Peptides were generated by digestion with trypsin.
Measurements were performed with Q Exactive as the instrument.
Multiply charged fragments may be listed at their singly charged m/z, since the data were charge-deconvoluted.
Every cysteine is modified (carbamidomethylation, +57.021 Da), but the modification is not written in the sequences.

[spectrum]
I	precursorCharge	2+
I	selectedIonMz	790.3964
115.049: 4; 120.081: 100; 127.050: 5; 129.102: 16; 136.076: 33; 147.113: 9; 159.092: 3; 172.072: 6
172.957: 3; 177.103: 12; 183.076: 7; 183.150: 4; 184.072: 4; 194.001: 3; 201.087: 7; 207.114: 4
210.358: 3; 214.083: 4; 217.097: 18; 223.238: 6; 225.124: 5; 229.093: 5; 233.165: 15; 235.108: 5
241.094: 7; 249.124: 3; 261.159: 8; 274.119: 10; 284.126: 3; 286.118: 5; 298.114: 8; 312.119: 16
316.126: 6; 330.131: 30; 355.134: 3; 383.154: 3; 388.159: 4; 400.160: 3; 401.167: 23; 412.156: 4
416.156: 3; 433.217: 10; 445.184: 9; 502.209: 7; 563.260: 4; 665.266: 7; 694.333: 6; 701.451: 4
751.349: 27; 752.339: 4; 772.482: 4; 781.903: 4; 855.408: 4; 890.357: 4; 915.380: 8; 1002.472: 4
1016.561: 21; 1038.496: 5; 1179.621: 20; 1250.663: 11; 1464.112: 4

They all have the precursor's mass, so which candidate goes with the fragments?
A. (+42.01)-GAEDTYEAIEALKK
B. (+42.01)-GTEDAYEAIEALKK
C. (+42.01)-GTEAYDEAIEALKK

Option C. b and y ions matched: 3 for A, 6 for B and 9 for C.

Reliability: 99%
Identified fragments: y_1-H2O at 129.102; immonium Y at 136.076; y_1 at 147.113; b_2-H2O at 183.076; b_2 at 201.087; b_3-H2O at 312.119; b_3 at 330.131; b_4-H2O at 383.154; b_4 at 401.167; y_6 at 701.451; y_7 at 772.482; y_9 at 1016.561; y_10 at 1179.621; y_11 at 1250.663